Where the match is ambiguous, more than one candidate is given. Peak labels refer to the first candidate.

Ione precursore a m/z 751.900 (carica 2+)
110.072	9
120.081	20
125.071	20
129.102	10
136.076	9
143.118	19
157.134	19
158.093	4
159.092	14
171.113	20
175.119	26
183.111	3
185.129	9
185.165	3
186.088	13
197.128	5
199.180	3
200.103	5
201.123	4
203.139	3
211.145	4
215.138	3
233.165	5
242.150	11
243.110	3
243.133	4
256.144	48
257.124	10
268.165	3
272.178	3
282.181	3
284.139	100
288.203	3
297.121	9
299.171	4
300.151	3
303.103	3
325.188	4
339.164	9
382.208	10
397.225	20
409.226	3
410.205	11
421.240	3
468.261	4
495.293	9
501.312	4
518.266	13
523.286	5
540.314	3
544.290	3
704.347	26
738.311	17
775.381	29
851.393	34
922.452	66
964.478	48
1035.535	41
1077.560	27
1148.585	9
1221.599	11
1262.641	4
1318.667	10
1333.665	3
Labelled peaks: 120.081: imm. F, 157.134: a2, 158.093: y1-17, 159.092: imm. W, 175.119: y1, 185.129: b2, 282.181: b3, 397.225: int(IPW), 468.261: b4, 518.266: y4, 544.290: int(PWIF), 704.347: y5, 775.381: y6, 922.452: y7, 1035.535: y8, 1318.667: y10
Proposed sequence: AIPWIFAWTQNR (99%)
Modified residues: none
Formula: C73H103N19O16
Matched intensity: 36%
Precursor neutral mass: 1501.785 Da

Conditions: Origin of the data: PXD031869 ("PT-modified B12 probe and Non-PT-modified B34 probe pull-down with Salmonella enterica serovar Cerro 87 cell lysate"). Material from Salmonella enterica subsp. enterica serovar Cerro was analysed. Digested with trypsin. The mass spectrometer used for acquisition was Q Exactive.